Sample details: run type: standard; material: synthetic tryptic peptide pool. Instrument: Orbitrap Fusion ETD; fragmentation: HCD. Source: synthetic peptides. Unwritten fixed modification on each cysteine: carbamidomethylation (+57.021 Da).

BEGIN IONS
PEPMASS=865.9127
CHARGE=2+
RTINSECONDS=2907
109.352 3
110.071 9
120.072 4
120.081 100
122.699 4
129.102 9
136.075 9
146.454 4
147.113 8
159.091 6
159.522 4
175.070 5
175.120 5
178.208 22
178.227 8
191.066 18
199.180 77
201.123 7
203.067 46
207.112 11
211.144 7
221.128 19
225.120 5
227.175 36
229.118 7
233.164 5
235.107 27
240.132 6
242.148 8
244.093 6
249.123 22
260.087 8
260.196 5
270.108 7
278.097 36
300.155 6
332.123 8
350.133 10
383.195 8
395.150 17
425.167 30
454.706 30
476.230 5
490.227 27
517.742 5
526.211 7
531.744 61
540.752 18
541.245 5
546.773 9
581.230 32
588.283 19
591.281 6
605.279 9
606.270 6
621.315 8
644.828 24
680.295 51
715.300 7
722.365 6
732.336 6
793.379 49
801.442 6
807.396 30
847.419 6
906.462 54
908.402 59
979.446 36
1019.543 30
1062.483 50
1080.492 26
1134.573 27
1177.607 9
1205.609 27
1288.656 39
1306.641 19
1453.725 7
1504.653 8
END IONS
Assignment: LLPCHWVLDATFSDG [99%]
PTMs: only the fixed ones | Molecular formula: C79H115N19O23S | Precursor mass error: -1.5 ppm | Intensity explained: 64% | Bond coverage: 10 of 14 | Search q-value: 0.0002
Labelled peaks: 191.066 = y2, 278.097 = y3, 425.167 = y4, 526.211 = y5, 1504.653 = y13, 227.175 = b2, 621.315 = b5, 807.396 = b6, 906.462 = b7, 1019.543 = b8, 1134.573 = b9, 1205.609 = b10, 1306.641 = b11, 1453.725 = b12, 260.087 = y3-H2O, 1288.656 = b11-H2O, 644.828 = b11-H2O++, 199.180 = a2, 1177.607 = a10, 175.070 = internal-SD-CO, 201.123 = internal-LD-CO, 203.067 = internal-SD, 207.112 = internal-FS-CO, 211.144 = internal-LP, 221.128 = internal-TF-CO, 229.118 = internal-LD, 235.107 = internal-FS, 249.123 = internal-TF, 300.155 = internal-LDA, 332.123 = internal-FSD-H2O, 350.133 = internal-FSD, 395.150 = internal-PCH, 581.230 = internal-PCHW, 680.295 = internal-PCHWV, 793.379 = internal-PCHWVL, 110.071 = imm(H), 120.081 = imm(F), 159.091 = imm(W)